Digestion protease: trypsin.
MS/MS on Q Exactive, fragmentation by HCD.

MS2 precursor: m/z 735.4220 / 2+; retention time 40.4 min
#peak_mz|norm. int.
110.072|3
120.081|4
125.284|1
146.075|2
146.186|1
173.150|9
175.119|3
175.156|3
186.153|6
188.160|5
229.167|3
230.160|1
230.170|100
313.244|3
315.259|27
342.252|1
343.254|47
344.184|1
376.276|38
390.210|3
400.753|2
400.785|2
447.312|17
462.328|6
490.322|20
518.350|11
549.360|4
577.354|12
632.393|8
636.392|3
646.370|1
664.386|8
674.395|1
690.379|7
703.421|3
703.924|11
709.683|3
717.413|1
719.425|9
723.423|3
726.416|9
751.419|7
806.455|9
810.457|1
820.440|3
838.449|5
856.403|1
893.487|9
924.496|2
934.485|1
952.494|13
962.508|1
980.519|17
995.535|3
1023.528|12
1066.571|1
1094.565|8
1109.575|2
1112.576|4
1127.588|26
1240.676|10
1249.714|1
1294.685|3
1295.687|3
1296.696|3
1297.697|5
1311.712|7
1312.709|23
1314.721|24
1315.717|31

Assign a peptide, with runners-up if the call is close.
(tmt)-LFSSSSNAAK(tmt) [0.99]

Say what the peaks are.
230.170 → intact tag
343.254 → b1
376.276 → y1
315.259 → a1
1127.588 → y9
490.322 → b2
980.519 → y8
447.312 → y2
952.494 → b7
577.354 → b3
1023.528 → b8
518.350 → y3
893.487 → y7
806.455 → y6
719.425 → y5
726.416 → precursor-H2O++
664.386 → b4
1094.565 → b9
632.393 → y4
751.419 → b5
462.328 → a2
838.449 → b6
120.081 → Imm-F
549.360 → a3
820.440 → b6-H2O
723.423 → a5
636.392 → a4
995.535 → a8
924.496 → a7
1109.575 → y9-H2O
810.457 → a6
646.370 → b4-H2O
1066.571 → a9
934.485 → b7-H2O
962.508 → y8-H2O

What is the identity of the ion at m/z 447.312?
Assignment for m/z 447.312: y2, i.e. the last 2 residues (AK), charge 1+.